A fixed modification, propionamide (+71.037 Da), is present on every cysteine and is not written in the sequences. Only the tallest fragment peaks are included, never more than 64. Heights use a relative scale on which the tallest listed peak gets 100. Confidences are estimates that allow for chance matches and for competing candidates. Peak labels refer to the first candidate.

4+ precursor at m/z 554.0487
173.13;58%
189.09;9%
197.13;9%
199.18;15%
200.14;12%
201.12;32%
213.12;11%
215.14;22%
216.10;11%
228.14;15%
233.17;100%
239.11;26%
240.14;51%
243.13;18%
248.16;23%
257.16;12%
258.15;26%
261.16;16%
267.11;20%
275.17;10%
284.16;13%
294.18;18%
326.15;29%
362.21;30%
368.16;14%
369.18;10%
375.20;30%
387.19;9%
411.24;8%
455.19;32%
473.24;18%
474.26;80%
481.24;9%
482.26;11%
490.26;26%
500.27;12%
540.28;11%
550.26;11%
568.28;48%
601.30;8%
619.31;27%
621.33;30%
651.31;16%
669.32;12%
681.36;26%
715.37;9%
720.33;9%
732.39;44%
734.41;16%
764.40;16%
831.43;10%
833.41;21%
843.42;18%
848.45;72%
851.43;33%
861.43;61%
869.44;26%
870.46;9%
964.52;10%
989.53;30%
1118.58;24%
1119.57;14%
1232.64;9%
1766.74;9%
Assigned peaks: 275.17: y2; 362.21: y3; 490.26: y4; 619.31: y5; 732.39: y6; 861.43: y7; 989.53: y8; 1118.58: y9; 201.12: b2; 568.28: b5; 681.36: b6; 869.44: b8; 257.16: y2-H2O; 258.15: y2-NH3; 473.24: y4-NH3; 601.30: y5-H2O; 715.37: y6-NH3; 843.42: y7-H2O; 284.16: b3-H2O; 550.26: b5-H2O; 764.40: b7-H2O; 851.43: b8-H2O; 964.52: b9-H2O; 173.13: a2; 540.28: a5; 189.09: internal ST; 197.13: internal LT-H2O; 215.14: internal LT; 216.10: internal QS; 239.11: internal TH; 243.13: internal EL; 267.11: internal HE; 326.15: internal STH; 368.16: internal THE; 369.18: internal EKE-H2O; 387.19: internal EKE; 455.19: internal STHE; 481.24: internal THEL; 500.27: internal LEKE
Rank 1: LSTHELTSLLEKELEQSQK
Certainty: 0.99
PTMs: none
Theoretical neutral mass: 2212.1587 Da
Precursor error: +3.2 ppm
Taxon: Homo sapiens
Observed mass: 2212.166 Da
Residues the ladder does not order: L1-S2, T3-E5, T7-S8, Q18-K19

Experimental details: Sample: Homo sapiens. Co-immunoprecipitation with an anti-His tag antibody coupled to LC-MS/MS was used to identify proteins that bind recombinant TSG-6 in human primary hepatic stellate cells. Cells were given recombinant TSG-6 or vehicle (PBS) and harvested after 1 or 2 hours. Experimental condition: material: primary hepatic stellate cells; treatment: vehicle (PBS); time: 1 h; extract: anti-His tag co-immunoprecipitation. Protein digestion was performed with trypsin. The spectra come from Orbitrap Fusion, and fragmentation was by HCD.